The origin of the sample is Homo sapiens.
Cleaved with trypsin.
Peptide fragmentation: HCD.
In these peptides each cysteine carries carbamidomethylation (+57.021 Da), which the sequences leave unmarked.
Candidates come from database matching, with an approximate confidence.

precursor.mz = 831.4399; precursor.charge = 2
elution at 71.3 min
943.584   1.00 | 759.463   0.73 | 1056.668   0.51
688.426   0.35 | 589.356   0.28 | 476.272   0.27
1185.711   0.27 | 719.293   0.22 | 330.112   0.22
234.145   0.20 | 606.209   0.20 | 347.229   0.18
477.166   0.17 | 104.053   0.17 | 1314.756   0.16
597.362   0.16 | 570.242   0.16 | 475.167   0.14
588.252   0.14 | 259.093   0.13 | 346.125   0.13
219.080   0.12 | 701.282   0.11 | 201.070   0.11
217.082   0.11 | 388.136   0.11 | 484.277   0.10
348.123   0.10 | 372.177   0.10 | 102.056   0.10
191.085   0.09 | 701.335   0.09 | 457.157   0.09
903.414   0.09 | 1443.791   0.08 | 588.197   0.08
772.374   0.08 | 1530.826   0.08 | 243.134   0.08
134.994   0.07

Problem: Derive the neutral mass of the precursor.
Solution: Take the m/z, subtract 1.00728, multiply what remains by 2, and you get 1660.865 Da.

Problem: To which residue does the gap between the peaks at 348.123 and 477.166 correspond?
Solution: Gap 129.043: glutamate (E), residue mass 129.043.

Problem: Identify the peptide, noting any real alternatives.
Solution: MSEEELLAAVLEISK - secure, 99%

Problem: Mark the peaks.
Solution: 234.145 [y2] | 347.229 [y3] | 476.272 [y4] | 589.356 [y5] | 688.426 [y6] | 759.463 [y7] | 943.584 [y9] | 1056.668 [y10] | 1185.711 [y11] | 1314.756 [y12] | 1443.791 [y13] | 1530.826 [y14] | 219.080 [b2] | 348.123 [b3] | 477.166 [b4] | 606.209 [b5] | 719.293 [b6] | 903.414 [b8] | 201.070 [b2-H2O] | 330.112 [b3-H2O] | 588.197 [b5-H2O] | 701.282 [b6-H2O] | 191.085 [a2] | 217.082 [int(SE)] | 243.134 [int(EL)] | 259.093 [int(EE)] | 346.125 [int(SEE)] | 372.177 [int(EEL)] | 388.136 [int(EEE)] | 475.167 [int(SEEE)] | 102.056 [immonium E] | 104.053 [immonium M]

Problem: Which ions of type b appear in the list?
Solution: b2, b3, b4, b5, b6 and b8.

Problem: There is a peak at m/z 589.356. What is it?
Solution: For m/z 589.356, the assignment is y5: the last 5 residues (LEISK), charge 1+.

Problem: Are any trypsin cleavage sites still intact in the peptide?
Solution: None were missed.

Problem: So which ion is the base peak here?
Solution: The annotation at m/z 943.584 is y9, which stands for the last 9 residues (LAAVLEISK), charge 1+.